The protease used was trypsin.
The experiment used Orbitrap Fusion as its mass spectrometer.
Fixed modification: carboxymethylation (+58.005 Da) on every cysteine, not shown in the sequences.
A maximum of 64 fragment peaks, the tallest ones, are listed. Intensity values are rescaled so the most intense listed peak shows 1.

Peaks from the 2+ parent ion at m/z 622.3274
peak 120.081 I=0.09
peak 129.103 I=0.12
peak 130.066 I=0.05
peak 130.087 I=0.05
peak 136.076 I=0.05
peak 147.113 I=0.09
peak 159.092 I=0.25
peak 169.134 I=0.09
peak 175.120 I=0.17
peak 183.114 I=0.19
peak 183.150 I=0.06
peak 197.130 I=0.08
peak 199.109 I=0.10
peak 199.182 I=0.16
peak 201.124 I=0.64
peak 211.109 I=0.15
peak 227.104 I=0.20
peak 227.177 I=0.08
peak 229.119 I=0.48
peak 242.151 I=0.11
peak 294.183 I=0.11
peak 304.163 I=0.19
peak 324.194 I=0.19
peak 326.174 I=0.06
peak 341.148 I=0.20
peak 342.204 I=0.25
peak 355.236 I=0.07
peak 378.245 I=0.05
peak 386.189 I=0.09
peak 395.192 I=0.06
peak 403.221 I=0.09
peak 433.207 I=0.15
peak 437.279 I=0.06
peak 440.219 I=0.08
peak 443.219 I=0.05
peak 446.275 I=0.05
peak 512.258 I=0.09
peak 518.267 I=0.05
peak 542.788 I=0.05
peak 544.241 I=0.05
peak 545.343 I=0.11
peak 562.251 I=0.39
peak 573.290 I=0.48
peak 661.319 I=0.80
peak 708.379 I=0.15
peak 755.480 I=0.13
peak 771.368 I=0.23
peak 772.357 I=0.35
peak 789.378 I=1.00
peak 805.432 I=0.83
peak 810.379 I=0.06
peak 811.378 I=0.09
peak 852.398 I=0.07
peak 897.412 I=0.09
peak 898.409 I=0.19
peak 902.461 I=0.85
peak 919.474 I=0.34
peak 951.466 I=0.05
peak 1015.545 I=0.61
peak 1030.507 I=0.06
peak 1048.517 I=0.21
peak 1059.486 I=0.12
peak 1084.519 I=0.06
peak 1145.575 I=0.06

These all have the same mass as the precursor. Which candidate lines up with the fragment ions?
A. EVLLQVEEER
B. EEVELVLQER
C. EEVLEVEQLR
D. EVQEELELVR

EVLLQVEEER, listed as A. Count of matched b and y ions: 11 for A, 2 for B, 1 for C and 3 for D.

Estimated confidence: 99%
Peak identities:
* 175.120 = y(1)
* 199.182 = internal LL-CO
* 201.124 = a(2)
* 211.109 = b(2)-H2O
* 227.177 = internal LL
* 229.119 = b(2)
* 242.151 = internal LQ
* 304.163 = y(2)
* 324.194 = b(3)-H2O
* 342.204 = b(3)
* 355.236 = internal LLQ
* 386.189 = y(6)-H2O²⁺
* 395.192 = y(6)²⁺
* 433.207 = y(3)
* 437.279 = b(4)-H2O
* 443.219 = y(7)-NH3²⁺
* 544.241 = y(4)-H2O
* 562.251 = y(4)
* 661.319 = y(5)
* 771.368 = y(6)-H2O
* 772.357 = y(6)-NH3
* 789.378 = y(6)
* 902.461 = y(7)
* 1015.545 = y(8)
Probably mixed in: VPENPPSMVFK, charge 2, m/z 622.82; its peaks: y(1) 147.113, b(2) 197.130, y(2) 294.183, b(3) 326.174, b(4) 440.219, y(6) 708.379, y(7) 805.432, b(8) 852.398, y(8) 919.474, b(9) 951.466, y(9) 1048.517, y(10) 1145.575